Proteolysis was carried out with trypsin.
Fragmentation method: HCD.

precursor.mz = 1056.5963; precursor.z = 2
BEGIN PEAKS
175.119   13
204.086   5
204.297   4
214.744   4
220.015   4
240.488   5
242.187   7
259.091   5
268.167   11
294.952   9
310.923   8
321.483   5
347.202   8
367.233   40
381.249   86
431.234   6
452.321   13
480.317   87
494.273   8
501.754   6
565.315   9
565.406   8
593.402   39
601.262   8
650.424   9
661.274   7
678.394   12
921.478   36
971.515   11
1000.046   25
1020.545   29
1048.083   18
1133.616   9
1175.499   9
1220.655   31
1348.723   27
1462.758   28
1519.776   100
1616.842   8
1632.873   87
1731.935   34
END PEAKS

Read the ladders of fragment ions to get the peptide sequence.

The 2+ precursor at m/z 1056.5963 corresponds to a neutral mass of 2111.178 Da.

y-ion ladder, read starting at the C-terminus, from H2O plus a proton (19.018):
y1 175.119: +156.101 = R
y3 347.202: +172.083 = possibly A + T
y4 494.273: +147.071 = F
y5 565.315: +71.042 = A
y6 678.394: +113.079 = L/I
y8 921.478: +243.084 = possibly D + Q, or E + N, or G + W
y9 1020.545: +99.067 = V
y10 1133.616: +113.071 = L/I
y11 1220.655: +87.039 = S
y12 1348.723: +128.068 = Q
y13 1462.758: +114.035 = N
y14 1519.776: +57.018 = G
y15 1632.873: +113.097 = L/I
y16 1731.935: +99.062 = V
MH+ exceeds the last y ion by 380.25, corresponding to a stretch that the mass alone does not identify

b ladder, read from the N-terminal end, beginning with a proton (1.007):
b? 381.249: +380.242 = a stretch that the mass alone does not identify
b? 480.317: +99.068 = V
b? 593.402: +113.085 = L/I
b? 650.424: +57.022 = G

Combined: {380.242}VLGNQSLV{243.084}LAF{172.083}R. These steps give only the mass of each gap. Mass does not tell L from I, so L stands for either.

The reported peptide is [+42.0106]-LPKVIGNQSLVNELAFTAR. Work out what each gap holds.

Gap 380.242 -> [+42.0106]-LPK (380.242)
Gap 243.084 -> NE (243.086)
Gap 172.083 -> TA (172.085)
Whole peptide: calculated 2111.174 Da, measured 2111.178.

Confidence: almost certain, 99%
Explained peaks:
ion	m/z
y14	1519.776
y15	1632.873
b4	480.317
b3	381.249
b5	593.402
y8	921.478
y16	1731.935
y11	1220.655
y9	1020.545
y13	1462.758
y12	1348.723
p-NH3²⁺	1048.083
y1	175.119
a4	452.321
y6	678.394
y5	565.315
y10	1133.616
b6	650.424
y3	347.202
a5	565.406
y4	494.273